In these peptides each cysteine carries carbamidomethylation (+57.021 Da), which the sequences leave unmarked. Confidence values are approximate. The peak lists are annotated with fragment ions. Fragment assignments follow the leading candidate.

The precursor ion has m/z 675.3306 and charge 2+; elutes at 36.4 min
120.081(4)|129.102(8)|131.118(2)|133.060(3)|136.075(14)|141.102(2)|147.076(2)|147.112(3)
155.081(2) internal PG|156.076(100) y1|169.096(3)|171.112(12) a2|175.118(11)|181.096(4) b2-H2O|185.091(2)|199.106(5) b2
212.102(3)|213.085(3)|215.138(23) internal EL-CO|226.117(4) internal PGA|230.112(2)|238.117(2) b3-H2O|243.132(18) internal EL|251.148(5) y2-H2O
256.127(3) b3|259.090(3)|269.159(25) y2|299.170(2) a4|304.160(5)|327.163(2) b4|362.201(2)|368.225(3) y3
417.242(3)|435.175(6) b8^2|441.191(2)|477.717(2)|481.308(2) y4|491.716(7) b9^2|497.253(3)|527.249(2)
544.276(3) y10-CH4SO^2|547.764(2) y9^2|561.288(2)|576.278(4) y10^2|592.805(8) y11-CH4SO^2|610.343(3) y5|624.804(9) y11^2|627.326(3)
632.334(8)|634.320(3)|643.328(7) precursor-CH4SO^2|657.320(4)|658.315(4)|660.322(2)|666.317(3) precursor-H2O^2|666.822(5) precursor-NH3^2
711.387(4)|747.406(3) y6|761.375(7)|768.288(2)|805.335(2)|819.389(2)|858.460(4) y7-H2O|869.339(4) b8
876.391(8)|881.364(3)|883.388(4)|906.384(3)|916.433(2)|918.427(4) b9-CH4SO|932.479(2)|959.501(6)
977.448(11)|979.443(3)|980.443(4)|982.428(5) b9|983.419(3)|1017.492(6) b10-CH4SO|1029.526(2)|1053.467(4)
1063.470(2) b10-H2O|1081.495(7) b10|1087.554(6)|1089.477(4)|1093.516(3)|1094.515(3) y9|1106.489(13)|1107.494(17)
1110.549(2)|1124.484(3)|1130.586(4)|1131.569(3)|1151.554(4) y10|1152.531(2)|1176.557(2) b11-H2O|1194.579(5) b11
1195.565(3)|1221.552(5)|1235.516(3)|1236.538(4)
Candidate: TPGAM(ox)EHELVLH, probability 99%
Modified residues: oxidation on M5 | Backbone bonds with an ion: 10 of 11 | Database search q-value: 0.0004 | Observed mass: 1348.647 Da | Cleavage: one end was not made by the enzyme | Residues the ladder does not order: M5-E6

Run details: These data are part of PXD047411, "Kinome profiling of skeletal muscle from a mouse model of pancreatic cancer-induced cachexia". Organism: Mus musculus. Conditions of this sample: strain: C57BL/6J; material: quadriceps muscle; extract: multiplexed kinase inhibitor bead enrichment. Proteins were digested with trypsin. Spectra were acquired by HCD fragmentation; the instrument was Q Exactive HF.